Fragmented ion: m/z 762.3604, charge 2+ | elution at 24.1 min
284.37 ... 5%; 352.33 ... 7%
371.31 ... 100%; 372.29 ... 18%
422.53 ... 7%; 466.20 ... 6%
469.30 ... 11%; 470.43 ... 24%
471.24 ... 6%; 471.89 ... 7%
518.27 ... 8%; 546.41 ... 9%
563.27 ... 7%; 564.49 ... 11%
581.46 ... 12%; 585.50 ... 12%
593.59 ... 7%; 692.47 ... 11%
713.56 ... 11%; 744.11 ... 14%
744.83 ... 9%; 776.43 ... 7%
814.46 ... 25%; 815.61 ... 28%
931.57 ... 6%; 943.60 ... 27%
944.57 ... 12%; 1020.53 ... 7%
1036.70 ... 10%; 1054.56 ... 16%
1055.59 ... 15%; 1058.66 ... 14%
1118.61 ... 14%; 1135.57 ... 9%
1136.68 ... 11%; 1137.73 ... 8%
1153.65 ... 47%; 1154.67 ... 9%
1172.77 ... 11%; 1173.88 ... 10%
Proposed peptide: FGFNDETQDVPVR
Reliability: high, 99%
Elemental formula: C67H98N18O23
Matched intensity: 70%
Cleavages seen: 8 of 12
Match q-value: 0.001
Source protein: Penicillin binding protein (SLIV_28340, A0ABM5R9F4)
Species: Streptomyces lividans
Annotation: 371.31: y3; 1153.65: b10; 943.60: y8; 814.46: y7; 470.43: y4; 372.29: y3 isotope; 1054.56: b9; 1058.66: y9; 585.50: y5; 581.46: b5; 944.57: y8 isotope; 692.47: b6-H2O; 1172.77: y10; 564.49: b5-NH3; 1136.68: b10-NH3; 713.56: y6; 1173.88: y10 isotope; 1135.57: b10-H2O; 1137.73: b10-NH3 isotope; 352.33: b3; 563.27: b5-H2O; 471.24: y4 isotope

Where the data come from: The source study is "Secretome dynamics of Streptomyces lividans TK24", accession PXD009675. Sample from Streptomyces lividans TK24. Culture supernatant filtered, proteins precipitated with TCA/acetone; in-solution digestion (MM, MMCAS) or in-gel digestion (NB, Ph); peptides analysed on Orbitrap Q Exactive / LTQ Orbitrap Velos. Conditions of this sample: strain: TK24; material: culture supernatant (secretome); medium: minimal medium; time: late-log exponential phase; method: in-solution digestion. Enzymatic digestion was performed using trypsin. Frag. method: CID. Low-resolution MS/MS; allow 0.5 m/z on fragment masses.